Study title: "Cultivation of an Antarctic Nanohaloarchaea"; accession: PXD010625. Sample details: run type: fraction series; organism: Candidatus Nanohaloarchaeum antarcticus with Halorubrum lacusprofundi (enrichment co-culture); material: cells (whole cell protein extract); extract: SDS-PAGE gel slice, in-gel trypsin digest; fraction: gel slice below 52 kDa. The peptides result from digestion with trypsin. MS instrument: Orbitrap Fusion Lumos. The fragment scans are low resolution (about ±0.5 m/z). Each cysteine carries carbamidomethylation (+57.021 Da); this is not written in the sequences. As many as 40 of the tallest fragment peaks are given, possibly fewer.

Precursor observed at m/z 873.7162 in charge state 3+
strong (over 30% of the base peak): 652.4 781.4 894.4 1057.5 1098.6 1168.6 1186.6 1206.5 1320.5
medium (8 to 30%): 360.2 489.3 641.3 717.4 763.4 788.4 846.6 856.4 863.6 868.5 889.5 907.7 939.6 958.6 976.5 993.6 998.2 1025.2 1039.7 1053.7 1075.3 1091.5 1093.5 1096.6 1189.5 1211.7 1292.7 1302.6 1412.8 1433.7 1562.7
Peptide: IPEGEDFTSDDNIEYLEYEGQR - secure, 99%
Modifications: none | Formula: C113H163N27O45 | Monoisotopic mass: 2618.1296 Da | Error: -1.1 ppm | Explained intensity: 72% | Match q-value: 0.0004 | Neutral mass: 2618.127 Da | Residues the ladder does not order: I1-D6, G20-R22
Annotated peaks:
| m/z | ion |
|---|---|
| 360.2 | y3 |
| 489.3 | y4 |
| 641.3 | b6 |
| 652.4 | y5 |
| 717.4 | b13 2+ |
| 763.4 | y6-H2O |
| 781.4 | y6 |
| 788.4 | b7 |
| 863.6 | b15 2+ |
| 889.5 | b8 |
| 894.4 | y7 |
| 976.5 | b9 |
| 1057.5 | y8 |
| 1091.5 | b10 |
| 1168.6 | y9-H2O |
| 1186.6 | y9 |
| 1206.5 | b11 |
| 1302.6 | b12-H2O |
| 1320.5 | b12 |
| 1433.7 | b13 |
| 1562.7 | b14 |